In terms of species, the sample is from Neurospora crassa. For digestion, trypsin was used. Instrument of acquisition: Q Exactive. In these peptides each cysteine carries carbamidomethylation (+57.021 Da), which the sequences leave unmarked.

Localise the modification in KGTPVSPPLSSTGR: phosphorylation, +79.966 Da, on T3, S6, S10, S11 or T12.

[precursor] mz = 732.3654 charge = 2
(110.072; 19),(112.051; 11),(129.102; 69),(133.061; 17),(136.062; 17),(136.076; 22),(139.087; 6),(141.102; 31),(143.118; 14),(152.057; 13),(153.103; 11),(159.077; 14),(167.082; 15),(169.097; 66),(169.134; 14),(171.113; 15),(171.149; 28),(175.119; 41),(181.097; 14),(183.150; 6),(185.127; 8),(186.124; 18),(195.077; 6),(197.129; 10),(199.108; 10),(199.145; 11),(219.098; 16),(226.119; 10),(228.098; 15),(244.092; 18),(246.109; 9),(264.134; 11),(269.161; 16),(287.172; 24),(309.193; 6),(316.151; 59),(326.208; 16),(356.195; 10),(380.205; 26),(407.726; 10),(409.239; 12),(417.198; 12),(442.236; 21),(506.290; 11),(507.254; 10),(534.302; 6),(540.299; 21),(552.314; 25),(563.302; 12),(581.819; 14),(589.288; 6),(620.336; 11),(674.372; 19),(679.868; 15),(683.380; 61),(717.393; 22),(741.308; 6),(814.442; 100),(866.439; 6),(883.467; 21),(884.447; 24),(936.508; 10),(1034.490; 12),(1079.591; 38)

The site that agrees with b3 at 287.172 and y11(2+) at 589.288 is S6 and not T3. S6 accounts for y6 at 620.336, y7 at 717.393 and y8 at 814.442, which S10 cannot do. Agreement with y6 at 620.336, y7 at 717.393 and y8 at 814.442 is found for S6 but not for S11. The modification is placed on S6, which gives KGTPVS[Phospho]PPLSSTGR.

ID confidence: almost certain, 99%
Peak labels: y1 (175.119) | y5 (507.254) | y6 (620.336) | y7 (717.393) | y8 (814.442) | y8(2+) (407.726) | y11(2+) (589.288) | b2 (186.124) | b3 (287.172) | y9-H3PO4 (883.467) | y9-H3PO4(2+) (442.236) | y11-H3PO4 (1079.591) | y11-H3PO4(2+) (540.299) | b2-NH3 (169.097) | b3-H2O (269.161) | b6-H3PO4 (552.314) | parent-H3PO4(2+) (683.380) | int. GT (159.077) | int. PV-CO (169.134) | int. TP-CO (171.113) | int. TP-H2O (181.097) | int. PV (197.129) | int. TP (199.108) | int. STG-H2O (228.098) | int. STG (246.109)